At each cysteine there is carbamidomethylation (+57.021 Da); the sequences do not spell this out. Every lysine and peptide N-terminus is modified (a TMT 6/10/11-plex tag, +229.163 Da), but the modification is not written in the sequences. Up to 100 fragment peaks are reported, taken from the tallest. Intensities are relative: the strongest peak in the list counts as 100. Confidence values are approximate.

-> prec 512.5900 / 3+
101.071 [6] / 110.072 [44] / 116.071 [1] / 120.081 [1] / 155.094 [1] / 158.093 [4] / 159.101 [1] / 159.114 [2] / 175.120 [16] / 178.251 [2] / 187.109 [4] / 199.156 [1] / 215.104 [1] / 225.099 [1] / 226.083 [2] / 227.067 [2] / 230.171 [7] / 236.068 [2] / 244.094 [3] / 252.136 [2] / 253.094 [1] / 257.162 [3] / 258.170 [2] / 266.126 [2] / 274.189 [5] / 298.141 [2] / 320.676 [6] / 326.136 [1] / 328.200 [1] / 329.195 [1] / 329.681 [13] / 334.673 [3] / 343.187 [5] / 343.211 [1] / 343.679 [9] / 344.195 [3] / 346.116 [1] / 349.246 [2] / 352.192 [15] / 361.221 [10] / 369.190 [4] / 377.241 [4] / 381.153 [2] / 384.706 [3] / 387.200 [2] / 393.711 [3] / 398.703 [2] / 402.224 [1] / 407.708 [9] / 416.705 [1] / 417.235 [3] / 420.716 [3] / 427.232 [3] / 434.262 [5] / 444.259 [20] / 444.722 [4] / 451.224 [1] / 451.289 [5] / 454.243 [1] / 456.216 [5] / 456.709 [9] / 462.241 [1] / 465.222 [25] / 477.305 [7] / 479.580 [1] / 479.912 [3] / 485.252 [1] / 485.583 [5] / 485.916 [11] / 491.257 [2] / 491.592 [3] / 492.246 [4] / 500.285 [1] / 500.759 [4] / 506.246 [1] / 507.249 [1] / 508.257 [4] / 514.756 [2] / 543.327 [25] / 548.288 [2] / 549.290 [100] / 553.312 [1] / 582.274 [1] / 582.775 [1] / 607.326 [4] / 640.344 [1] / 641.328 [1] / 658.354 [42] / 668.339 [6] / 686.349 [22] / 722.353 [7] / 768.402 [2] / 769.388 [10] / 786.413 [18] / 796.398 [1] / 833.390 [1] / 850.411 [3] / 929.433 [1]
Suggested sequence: FGDHQDVM[+15.9949]SVR, 99%
PTMs: oxidation on M8; Elemental formula: C62[13C]4H103N18[15N]O21S; Theoretical neutral mass: 1534.7401 Da; Precursor mass error: +5.2 ppm; Matched intensity: 75%; Bonds covered: 10 of 10; Precursor neutral mass: 1534.748 Da; Peptide ends: one end was not made by the enzyme
Fragment assignments: {"101.071": "Q immonium", "110.072": "H immonium", "120.081": "F immonium", "158.093": "y1-NH3+", "159.114": "internal SV-CO", "175.120": "y1+", "187.109": "internal SV", "215.104": "internal DV", "225.099": "internal DH-CO", "230.171": "tag ion", "244.094": "internal QD", "253.094": "internal DH", "257.162": "y2-NH3+", "266.126": "internal HQ", "274.189": "y2+", "334.673": "b4-H2O++", "343.211": "y3-H2O+", "343.679": "b4++", "344.195": "y3-NH3+", "349.246": "a1+", "361.221": "y3+", "377.241": "b1+", "381.153": "internal DHQ", "398.703": "b5-H2O++", "407.708": "b5++", "416.705": "y7-H2O++", "434.262": "b2+", "444.259": "y4-CH4SO+", "456.216": "b6-H2O++", "456.709": "b6-NH3++", "465.222": "b6++", "491.257": "parent-CH4SO+++", "491.592": "parent-CH4SO+++ M+1", "506.246": "b7-NH3++", "508.257": "y4+", "514.756": "b7++", "543.327": "y5-CH4SO+", "549.290": "b3+", "607.326": "y5+", "658.354": "a4+", "668.339": "b4-H2O+", "686.349": "b4+", "722.353": "y6+", "786.413": "y7-CH4SO+", "796.398": "b5-H2O+", "833.390": "y7-NH3+", "850.411": "y7+", "929.433": "b6+"}

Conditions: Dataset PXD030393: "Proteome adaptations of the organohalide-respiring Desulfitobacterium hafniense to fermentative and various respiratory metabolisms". Biological source: Desulfitobacterium hafniense DCB-2. The sample: strain: DCB-2; material: cells; extract: OFF-Gel peptide fraction; fraction: 04. enzyme=trypsin. Acquired on Orbitrap Fusion Lumos with HCD.